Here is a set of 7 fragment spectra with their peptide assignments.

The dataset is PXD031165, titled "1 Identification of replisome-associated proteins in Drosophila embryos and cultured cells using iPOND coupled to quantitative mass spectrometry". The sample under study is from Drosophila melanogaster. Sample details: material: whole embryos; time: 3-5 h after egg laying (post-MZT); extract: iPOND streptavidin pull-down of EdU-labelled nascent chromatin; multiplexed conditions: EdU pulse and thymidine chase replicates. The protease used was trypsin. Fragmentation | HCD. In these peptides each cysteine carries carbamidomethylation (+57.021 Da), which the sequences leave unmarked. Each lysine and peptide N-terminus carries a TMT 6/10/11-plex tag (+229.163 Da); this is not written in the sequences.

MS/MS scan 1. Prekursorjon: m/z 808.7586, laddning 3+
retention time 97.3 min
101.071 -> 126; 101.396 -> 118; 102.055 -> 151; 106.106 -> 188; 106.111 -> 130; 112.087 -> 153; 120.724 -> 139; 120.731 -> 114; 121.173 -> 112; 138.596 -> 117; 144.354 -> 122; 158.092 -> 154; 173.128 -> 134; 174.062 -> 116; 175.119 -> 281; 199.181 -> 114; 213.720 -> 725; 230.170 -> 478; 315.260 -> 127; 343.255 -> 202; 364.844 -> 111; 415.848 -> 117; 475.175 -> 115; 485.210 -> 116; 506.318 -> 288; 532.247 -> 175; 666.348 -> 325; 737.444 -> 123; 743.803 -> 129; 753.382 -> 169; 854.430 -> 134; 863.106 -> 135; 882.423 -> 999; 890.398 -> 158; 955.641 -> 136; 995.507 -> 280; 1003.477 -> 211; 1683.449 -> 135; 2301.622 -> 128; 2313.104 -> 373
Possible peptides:
1. LYCSEILSILIQTENENR (prob. 0.99)
Elemental formula: C102[13C]4H175N26[15N]O35S
Calculated mass: 2423.2569 Da
Share of listed intensity explained: 54%
Protein: LD41978p (Dmel\CG11964, Q9VHJ7)
Protein positions: 284-301
Fragment matches:
101.071 -> 126 [immonium Q]; 101.396 -> 118 [unknown]; 102.055 -> 151 [immonium E]; 106.106 -> 188 [unknown]; 106.111 -> 130 [unknown]; 112.087 -> 153 [immonium R-NH3]; 120.724 -> 139 [unknown]; 120.731 -> 114 [unknown]; 121.173 -> 112 [unknown]; 138.596 -> 117 [unknown]; 144.354 -> 122 [unknown]; 158.092 -> 154 [y1-NH3]; 173.128 -> 134 [unknown]; 174.062 -> 116 [unknown]; 175.119 -> 281 [y1]; 199.181 -> 114 [unknown]; 213.720 -> 725 [unknown]; 230.170 -> 478 [intact tag]; 315.260 -> 127 [a1]; 343.255 -> 202 [b1]; 364.844 -> 111 [unknown]; 415.848 -> 117 [unknown]; 475.175 -> 115 [unknown]; 485.210 -> 116 [unknown]; 506.318 -> 288 [b2]; 532.247 -> 175 [y4]; 666.348 -> 325 [b3]; 737.444 -> 123 [unknown]; 743.803 -> 129 [unknown]; 753.382 -> 169 [b4]; 854.430 -> 134 [a5]; 863.106 -> 135 [unknown]; 882.423 -> 999 [b5]; 890.398 -> 158 [y7]; 955.641 -> 136 [unknown]; 995.507 -> 280 [b6]; 1003.477 -> 211 [y8]; 1683.449 -> 135 [unknown]; 2301.622 -> 128 [unknown]; 2313.104 -> 373 [unknown]

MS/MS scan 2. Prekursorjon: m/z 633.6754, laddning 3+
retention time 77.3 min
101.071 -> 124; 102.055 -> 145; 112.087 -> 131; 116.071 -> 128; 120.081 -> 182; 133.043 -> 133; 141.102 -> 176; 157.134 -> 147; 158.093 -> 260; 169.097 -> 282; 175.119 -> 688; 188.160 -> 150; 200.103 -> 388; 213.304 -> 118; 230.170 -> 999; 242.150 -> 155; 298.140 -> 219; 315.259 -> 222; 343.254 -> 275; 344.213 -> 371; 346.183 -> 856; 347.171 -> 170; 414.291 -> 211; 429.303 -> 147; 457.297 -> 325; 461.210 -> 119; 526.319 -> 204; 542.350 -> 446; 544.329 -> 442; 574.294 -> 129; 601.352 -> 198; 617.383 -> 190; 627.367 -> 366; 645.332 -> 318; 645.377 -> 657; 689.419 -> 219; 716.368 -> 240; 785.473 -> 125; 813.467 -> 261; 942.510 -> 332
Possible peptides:
1. NLSTPAELQAAIDGNR (prob. 0.99)
Elemental formula: C77[13C]4H136N23[15N]O28
Calculated mass: 1898.0060 Da
Share of listed intensity explained: 77%
Protein: Protein dead ringer (retn, Q24573)
Protein positions: 386-401
Fragment matches:
101.071 -> 124 [immonium Q]; 102.055 -> 145 [immonium E]; 112.087 -> 131 [immonium R-NH3]; 116.071 -> 128 [unknown]; 120.081 -> 182 [unknown]; 133.043 -> 133 [unknown]; 141.102 -> 176 [internal PA-CO]; 157.134 -> 147 [unknown]; 158.093 -> 260 [y1-NH3]; 169.097 -> 282 [internal PA]; 175.119 -> 688 [y1]; 188.160 -> 150 [unknown]; 200.103 -> 388 [internal QA]; 213.304 -> 118 [unknown]; 230.170 -> 999 [intact tag]; 242.150 -> 155 [internal LQ]; 298.140 -> 219 [internal PAE]; 315.259 -> 222 [unknown]; 343.254 -> 275 [unknown]; 344.213 -> 371 [b1]; 346.183 -> 856 [y3]; 347.171 -> 170 [unknown]; 414.291 -> 211 [unknown]; 429.303 -> 147 [a2]; 457.297 -> 325 [b2]; 461.210 -> 119 [y4]; 526.319 -> 204 [b3-H2O]; 542.350 -> 446 [unknown]; 544.329 -> 442 [b3]; 574.294 -> 129 [y5]; 601.352 -> 198 [unknown]; 617.383 -> 190 [a4]; 627.367 -> 366 [b4-H2O]; 645.332 -> 318 [y6]; 645.377 -> 657 [b4]; 689.419 -> 219 [unknown]; 716.368 -> 240 [y7]; 785.473 -> 125 [a6]; 813.467 -> 261 [b6]; 942.510 -> 332 [b7]

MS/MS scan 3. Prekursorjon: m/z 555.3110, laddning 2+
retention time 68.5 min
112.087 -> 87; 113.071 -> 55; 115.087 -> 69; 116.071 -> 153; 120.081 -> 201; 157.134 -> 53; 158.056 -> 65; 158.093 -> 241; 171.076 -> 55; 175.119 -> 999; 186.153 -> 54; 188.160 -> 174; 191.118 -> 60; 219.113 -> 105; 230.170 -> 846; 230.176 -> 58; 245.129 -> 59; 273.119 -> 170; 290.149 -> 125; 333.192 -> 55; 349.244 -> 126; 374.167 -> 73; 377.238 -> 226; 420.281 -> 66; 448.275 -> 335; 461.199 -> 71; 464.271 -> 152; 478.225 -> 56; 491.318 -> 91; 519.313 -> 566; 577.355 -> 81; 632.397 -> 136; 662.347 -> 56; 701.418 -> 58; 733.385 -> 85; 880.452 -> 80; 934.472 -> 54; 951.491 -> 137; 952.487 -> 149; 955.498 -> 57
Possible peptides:
1. FAAISTDR (prob. 0.99)
Elemental formula: C46[13C]4H81N12[15N]O15
Calculated mass: 1108.6080 Da
Share of listed intensity explained: 73%
Protein: peptidylprolyl isomerase (Dmel\CG3511, Q960Q8)
Protein positions: 287-294
Fragment matches:
112.087 -> 87 [immonium R-NH3]; 113.071 -> 55 [unknown]; 115.087 -> 69 [unknown]; 116.071 -> 153 [unknown]; 120.081 -> 201 [immonium F]; 157.134 -> 53 [unknown]; 158.056 -> 65 [unknown]; 158.093 -> 241 [y1-NH3]; 171.076 -> 55 [unknown]; 175.119 -> 999 [y1]; 186.153 -> 54 [unknown]; 188.160 -> 174 [unknown]; 191.118 -> 60 [unknown]; 219.113 -> 105 [unknown]; 230.170 -> 846 [intact tag]; 230.176 -> 58 [unknown]; 245.129 -> 59 [unknown]; 273.119 -> 170 [y2-NH3]; 290.149 -> 125 [y2]; 333.192 -> 55 [unknown]; 349.244 -> 126 [a1]; 374.167 -> 73 [y3-NH3]; 377.238 -> 226 [b1]; 420.281 -> 66 [a2]; 448.275 -> 335 [b2]; 461.199 -> 71 [y4-NH3]; 464.271 -> 152 [unknown]; 478.225 -> 56 [y4]; 491.318 -> 91 [a3]; 519.313 -> 566 [b3]; 577.355 -> 81 [unknown]; 632.397 -> 136 [b4]; 662.347 -> 56 [y6]; 701.418 -> 58 [b5-H2O]; 733.385 -> 85 [y7]; 880.452 -> 80 [unknown]; 934.472 -> 54 [unknown]; 951.491 -> 137 [unknown]; 952.487 -> 149 [unknown]; 955.498 -> 57 [unknown]

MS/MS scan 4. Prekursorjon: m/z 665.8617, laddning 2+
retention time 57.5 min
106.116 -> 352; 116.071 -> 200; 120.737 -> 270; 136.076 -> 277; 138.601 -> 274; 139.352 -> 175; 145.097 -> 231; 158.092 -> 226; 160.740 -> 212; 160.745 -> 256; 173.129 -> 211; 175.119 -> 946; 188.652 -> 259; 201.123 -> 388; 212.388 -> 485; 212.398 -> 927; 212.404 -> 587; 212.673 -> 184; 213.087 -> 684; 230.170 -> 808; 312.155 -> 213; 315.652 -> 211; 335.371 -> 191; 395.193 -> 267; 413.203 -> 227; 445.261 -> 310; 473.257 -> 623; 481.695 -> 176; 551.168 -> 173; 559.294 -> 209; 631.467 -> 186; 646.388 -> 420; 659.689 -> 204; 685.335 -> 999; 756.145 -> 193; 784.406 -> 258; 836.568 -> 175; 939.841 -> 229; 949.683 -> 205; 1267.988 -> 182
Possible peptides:
1. GGEPDVTVTAR (prob. 0.90)
Elemental formula: C53[13C]4H96N15[15N]O20
Calculated mass: 1329.7091 Da
Share of listed intensity explained: 37%
Protein: Nucleolar GTP-binding protein 2 (Ns2, Q7JXU4)
Protein positions: 440-450
Fragment matches:
106.116 -> 352 [unknown]; 116.071 -> 200 [unknown]; 120.737 -> 270 [unknown]; 136.076 -> 277 [unknown]; 138.601 -> 274 [unknown]; 139.352 -> 175 [unknown]; 145.097 -> 231 [unknown]; 158.092 -> 226 [y1-NH3]; 160.740 -> 212 [unknown]; 160.745 -> 256 [unknown]; 173.129 -> 211 [unknown]; 175.119 -> 946 [y1]; 188.652 -> 259 [unknown]; 201.123 -> 388 [unknown]; 212.388 -> 485 [unknown]; 212.398 -> 927 [unknown]; 212.404 -> 587 [unknown]; 212.673 -> 184 [unknown]; 213.087 -> 684 [unknown]; 230.170 -> 808 [intact tag]; 312.155 -> 213 [internal PDV]; 315.652 -> 211 [unknown]; 335.371 -> 191 [unknown]; 395.193 -> 267 [unknown]; 413.203 -> 227 [internal PDVT]; 445.261 -> 310 [a3]; 473.257 -> 623 [b3]; 481.695 -> 176 [unknown]; 551.168 -> 173 [unknown]; 559.294 -> 209 [unknown]; 631.467 -> 186 [unknown]; 646.388 -> 420 [y6]; 659.689 -> 204 [unknown]; 685.335 -> 999 [b5]; 756.145 -> 193 [unknown]; 784.406 -> 258 [b6]; 836.568 -> 175 [unknown]; 939.841 -> 229 [unknown]; 949.683 -> 205 [unknown]; 1267.988 -> 182 [unknown]

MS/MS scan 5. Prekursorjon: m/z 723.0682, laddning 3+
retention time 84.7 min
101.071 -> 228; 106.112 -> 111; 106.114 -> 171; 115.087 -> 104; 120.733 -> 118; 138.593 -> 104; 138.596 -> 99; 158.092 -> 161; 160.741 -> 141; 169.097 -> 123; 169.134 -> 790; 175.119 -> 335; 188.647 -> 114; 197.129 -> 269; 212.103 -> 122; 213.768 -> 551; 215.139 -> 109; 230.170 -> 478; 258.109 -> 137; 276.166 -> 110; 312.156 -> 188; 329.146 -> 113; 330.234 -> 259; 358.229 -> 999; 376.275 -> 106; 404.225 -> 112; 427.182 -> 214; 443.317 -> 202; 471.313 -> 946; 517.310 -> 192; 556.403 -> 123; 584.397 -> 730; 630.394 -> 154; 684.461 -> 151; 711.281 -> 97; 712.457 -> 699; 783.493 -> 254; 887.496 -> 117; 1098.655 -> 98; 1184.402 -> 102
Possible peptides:
1. QLLQAPVDDAQEILQTR (prob. 0.99)
Elemental formula: C91[13C]4H160N25[15N]O31
Calculated mass: 2166.1847 Da
Share of listed intensity explained: 79%
Protein: Protein transport protein SEC23 (Sec23, A0A0B4K5Z8)
Protein positions: 691-707
Fragment matches:
101.071 -> 228 [immonium Q]; 106.112 -> 111 [unknown]; 106.114 -> 171 [unknown]; 115.087 -> 104 [unknown]; 120.733 -> 118 [unknown]; 138.593 -> 104 [unknown]; 138.596 -> 99 [unknown]; 158.092 -> 161 [y1-NH3]; 160.741 -> 141 [unknown]; 169.097 -> 123 [internal AP]; 169.134 -> 790 [internal PV-CO]; 175.119 -> 335 [y1]; 188.647 -> 114 [unknown]; 197.129 -> 269 [internal PV]; 212.103 -> 122 [unknown]; 213.768 -> 551 [unknown]; 215.139 -> 109 [unknown]; 230.170 -> 478 [intact tag]; 258.109 -> 137 [internal QE]; 276.166 -> 110 [y2]; 312.156 -> 188 [internal PVD]; 329.146 -> 113 [internal AQE]; 330.234 -> 259 [a1]; 358.229 -> 999 [b1]; 376.275 -> 106 [unknown]; 404.225 -> 112 [y3]; 427.182 -> 214 [internal PVDD]; 443.317 -> 202 [a2]; 471.313 -> 946 [b2]; 517.310 -> 192 [y4]; 556.403 -> 123 [a3]; 584.397 -> 730 [b3]; 630.394 -> 154 [y5]; 684.461 -> 151 [a4]; 711.281 -> 97 [unknown]; 712.457 -> 699 [b4]; 783.493 -> 254 [b5]; 887.496 -> 117 [y7]; 1098.655 -> 98 [unknown]; 1184.402 -> 102 [unknown]

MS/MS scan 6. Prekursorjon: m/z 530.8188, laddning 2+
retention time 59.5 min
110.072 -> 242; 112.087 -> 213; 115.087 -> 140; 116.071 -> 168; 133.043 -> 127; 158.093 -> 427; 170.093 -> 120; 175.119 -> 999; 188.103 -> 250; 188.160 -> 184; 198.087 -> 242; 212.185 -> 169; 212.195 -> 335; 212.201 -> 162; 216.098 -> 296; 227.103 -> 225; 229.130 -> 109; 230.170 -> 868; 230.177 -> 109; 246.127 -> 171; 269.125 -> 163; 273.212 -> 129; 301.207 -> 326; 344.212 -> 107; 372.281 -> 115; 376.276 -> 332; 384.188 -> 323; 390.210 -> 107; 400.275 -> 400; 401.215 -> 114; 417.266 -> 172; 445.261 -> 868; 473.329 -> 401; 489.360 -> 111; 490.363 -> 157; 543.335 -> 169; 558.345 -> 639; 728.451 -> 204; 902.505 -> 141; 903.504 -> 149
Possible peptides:
1. GGTIIGSAR (prob. 0.99)
Elemental formula: C42[13C]4H82N13[15N]O14
Calculated mass: 1059.6239 Da
Share of listed intensity explained: 49%
Fragment matches:
110.072 -> 242 [unknown]; 112.087 -> 213 [immonium R-NH3]; 115.087 -> 140 [unknown]; 116.071 -> 168 [unknown]; 133.043 -> 127 [unknown]; 158.093 -> 427 [y1-NH3]; 170.093 -> 120 [unknown]; 175.119 -> 999 [y1]; 188.103 -> 250 [unknown]; 188.160 -> 184 [unknown]; 198.087 -> 242 [internal GSA-H2O]; 212.185 -> 169 [unknown]; 212.195 -> 335 [unknown]; 212.201 -> 162 [unknown]; 216.098 -> 296 [internal GSA]; 227.103 -> 225 [unknown]; 229.130 -> 109 [y2-NH3]; 230.170 -> 868 [intact tag]; 230.177 -> 109 [unknown]; 246.127 -> 171 [unknown]; 269.125 -> 163 [unknown]; 273.212 -> 129 [unknown]; 301.207 -> 326 [unknown]; 344.212 -> 107 [b2]; 372.281 -> 115 [unknown]; 376.276 -> 332 [unknown]; 384.188 -> 323 [unknown]; 390.210 -> 107 [y4]; 400.275 -> 400 [unknown]; 401.215 -> 114 [unknown]; 417.266 -> 172 [a3]; 445.261 -> 868 [b3]; 473.329 -> 401 [unknown]; 489.360 -> 111 [unknown]; 490.363 -> 157 [unknown]; 543.335 -> 169 [unknown]; 558.345 -> 639 [b4]; 728.451 -> 204 [b6]; 902.505 -> 141 [unknown]; 903.504 -> 149 [unknown]

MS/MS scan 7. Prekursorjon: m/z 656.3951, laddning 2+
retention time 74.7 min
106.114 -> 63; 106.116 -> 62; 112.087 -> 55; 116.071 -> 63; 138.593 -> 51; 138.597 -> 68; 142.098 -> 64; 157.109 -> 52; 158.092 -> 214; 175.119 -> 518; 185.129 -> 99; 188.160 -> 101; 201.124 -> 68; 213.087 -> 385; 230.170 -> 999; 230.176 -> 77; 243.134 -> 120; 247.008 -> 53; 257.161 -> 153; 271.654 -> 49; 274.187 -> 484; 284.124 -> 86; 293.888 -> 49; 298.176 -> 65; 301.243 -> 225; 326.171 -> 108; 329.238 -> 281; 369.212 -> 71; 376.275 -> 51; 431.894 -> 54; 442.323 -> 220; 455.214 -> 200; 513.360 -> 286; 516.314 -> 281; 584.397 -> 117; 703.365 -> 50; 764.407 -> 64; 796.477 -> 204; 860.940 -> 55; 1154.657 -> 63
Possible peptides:
1. VLAAPDIEVR (prob. 0.99)
Elemental formula: C56[13C]4H103N14[15N]O17
Calculated mass: 1310.7761 Da
Share of listed intensity explained: 80%
Protein: Coatomer subunit beta (betaCOP, P45437)
Protein positions: 326-335
Fragment matches:
106.114 -> 63 [unknown]; 106.116 -> 62 [unknown]; 112.087 -> 55 [immonium R-NH3]; 116.071 -> 63 [unknown]; 138.593 -> 51 [unknown]; 138.597 -> 68 [unknown]; 142.098 -> 64 [unknown]; 157.109 -> 52 [y1-H2O]; 158.092 -> 214 [y1-NH3]; 175.119 -> 518 [y1]; 185.129 -> 99 [internal LA]; 188.160 -> 101 [unknown]; 201.124 -> 68 [unknown]; 213.087 -> 385 [internal PD]; 230.170 -> 999 [intact tag]; 230.176 -> 77 [unknown]; 243.134 -> 120 [internal IE]; 247.008 -> 53 [unknown]; 257.161 -> 153 [y2-NH3]; 271.654 -> 49 [unknown]; 274.187 -> 484 [y2]; 284.124 -> 86 [internal APD]; 293.888 -> 49 [unknown]; 298.176 -> 65 [unknown]; 301.243 -> 225 [a1]; 326.171 -> 108 [internal PDI]; 329.238 -> 281 [b1]; 369.212 -> 71 [unknown]; 376.275 -> 51 [unknown]; 431.894 -> 54 [unknown]; 442.323 -> 220 [b2]; 455.214 -> 200 [internal PDIE]; 513.360 -> 286 [b3]; 516.314 -> 281 [y4]; 584.397 -> 117 [b4]; 703.365 -> 50 [unknown]; 764.407 -> 64 [unknown]; 796.477 -> 204 [b6]; 860.940 -> 55 [unknown]; 1154.657 -> 63 [unknown]